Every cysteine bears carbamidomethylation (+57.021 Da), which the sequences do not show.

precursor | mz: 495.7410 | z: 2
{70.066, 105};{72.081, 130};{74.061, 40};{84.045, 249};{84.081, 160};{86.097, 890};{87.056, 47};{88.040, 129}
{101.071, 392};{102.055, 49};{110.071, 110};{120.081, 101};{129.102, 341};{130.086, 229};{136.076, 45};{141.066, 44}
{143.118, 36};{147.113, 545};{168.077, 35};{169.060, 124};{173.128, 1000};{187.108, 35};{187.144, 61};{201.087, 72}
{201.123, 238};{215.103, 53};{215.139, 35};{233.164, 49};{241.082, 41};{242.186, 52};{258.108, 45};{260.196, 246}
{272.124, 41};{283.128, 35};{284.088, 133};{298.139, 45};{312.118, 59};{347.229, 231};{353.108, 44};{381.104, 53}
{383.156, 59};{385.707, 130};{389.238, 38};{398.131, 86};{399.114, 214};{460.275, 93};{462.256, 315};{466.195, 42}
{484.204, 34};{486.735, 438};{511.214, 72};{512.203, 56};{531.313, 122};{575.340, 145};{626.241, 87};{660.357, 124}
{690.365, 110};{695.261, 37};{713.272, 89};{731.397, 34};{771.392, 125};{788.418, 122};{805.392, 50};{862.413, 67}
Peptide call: QGDDLDSLK
Certainty: 99%
Runners-up: n/a
Calculated mass: 989.4666 Da
Error: +0.9 ppm
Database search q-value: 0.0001
Source protein: Flagellar exit site protein (GL50803_008855, A8BCE5)
Protein's organism: Giardia intestinalis
Precursor neutral mass: 989.467 Da
Fragment annotation:
Q-NH3 immonium: 84.045
K-NH3 immonium: 84.081
L/I immonium: 86.097
D immonium: 88.040
a(1): 101.071
y(1)-H2O: 129.102
y(1)-NH3: 130.086
y(1): 147.113
b(2)-H2O: 168.077
b(2)-NH3: 169.060
y(2)-H2O: 242.186
y(2): 260.196
b(3)-NH3: 284.088
y(3): 347.229
b(4)-H2O: 398.131
b(4)-NH3: 399.114
y(4): 462.256
precursor-H2O++: 486.735
b(5)-H2O: 511.214
b(5)-NH3: 512.203
y(5): 575.340
b(6)-H2O: 626.241
y(6): 690.365
b(7)-H2O: 713.272
y(7): 805.392
y(8): 862.413
Another precursor seems to contribute: SLQEAAELK [z=2] - b(2) 201.123, y(3) 389.238, y(4) 460.275, y(5) 531.313, y(6) 660.357, y(7) 788.418

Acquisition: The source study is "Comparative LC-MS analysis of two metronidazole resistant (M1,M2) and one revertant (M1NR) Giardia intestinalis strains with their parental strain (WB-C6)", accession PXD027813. Origin (species): Giardia lamblia ATCC 50803. Proteomic comparison of two UV-mutagenesis-derived, in vitro selected metronidazole-resistant Giardia intestinalis lines (M1, M2) and a spontaneous sensitive revertant (M1NR) with their parental line WB-C6, to find changes underlying metronidazole resistance. Four replicates per line were grown without metronidazole; M1 was also grown with 20 µM metronidazole. Trophozoites grown to 80% confluence in TYI-S-33, PBS-washed pellets lysed in octyl glucopyranoside/6 M urea, reduced, alkylated, on-filter trypsin digest; label-free 150 min C18 reversed-phase gradient on Q Exactive Plus Orbitrap. Sample details: material: trophozoite cells; medium: TYI-S-33; strain: WB-C6; genotype: parental, metronidazole sensitive. Digestion of the proteins employed trypsin. The fragmentation method was HCD, and the measurements were made on Q Exactive Plus.